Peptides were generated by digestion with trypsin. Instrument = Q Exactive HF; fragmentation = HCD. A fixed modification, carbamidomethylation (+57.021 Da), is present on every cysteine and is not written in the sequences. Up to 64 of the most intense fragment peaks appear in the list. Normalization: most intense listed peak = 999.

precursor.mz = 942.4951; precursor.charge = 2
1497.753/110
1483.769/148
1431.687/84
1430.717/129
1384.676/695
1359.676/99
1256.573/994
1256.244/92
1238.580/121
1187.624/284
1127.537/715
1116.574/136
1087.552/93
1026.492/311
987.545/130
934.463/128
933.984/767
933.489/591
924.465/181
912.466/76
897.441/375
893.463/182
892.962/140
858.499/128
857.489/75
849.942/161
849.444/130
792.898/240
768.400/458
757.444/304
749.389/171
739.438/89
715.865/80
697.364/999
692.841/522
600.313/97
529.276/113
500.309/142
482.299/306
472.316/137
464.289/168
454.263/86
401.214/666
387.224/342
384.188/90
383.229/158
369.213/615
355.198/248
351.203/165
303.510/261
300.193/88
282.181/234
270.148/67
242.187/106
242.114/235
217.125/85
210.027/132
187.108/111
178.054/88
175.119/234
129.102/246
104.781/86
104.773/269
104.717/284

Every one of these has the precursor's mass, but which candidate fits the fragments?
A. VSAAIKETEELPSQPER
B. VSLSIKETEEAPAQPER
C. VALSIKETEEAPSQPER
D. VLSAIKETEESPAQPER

The answer is B. Ion types: b and y; matched: 7 for A, 27 for B, 5 for C and 10 for D.

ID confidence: 99%
Matched peaks:
y1: 175.119
b2: 187.108
internal-IK: 242.187
b3-H2O: 282.181
b3: 300.193
b4-H2O: 369.213
y3-NH3: 384.188
b4: 387.224
y3: 401.214
a5: 472.316
b5-H2O: 482.299
b5: 500.309
y4: 529.276
y5: 600.313
y12++: 692.841
y6: 697.364
b7-H2O: 739.438
y13++: 749.389
b7: 757.444
y7: 768.400
y14++: 792.898
y15++: 849.444
y15++ isotope: 849.942
b8: 858.499
y16++: 892.962
y16++ isotope: 893.463
y8: 897.441
p-H2O++: 933.489
p-NH3++: 933.984
b9: 987.545
y9: 1026.492
b10: 1116.574
y10: 1127.537
b11: 1187.624
y11-H2O: 1238.580
y11: 1256.573
y12: 1384.676
b14: 1483.769
y13: 1497.753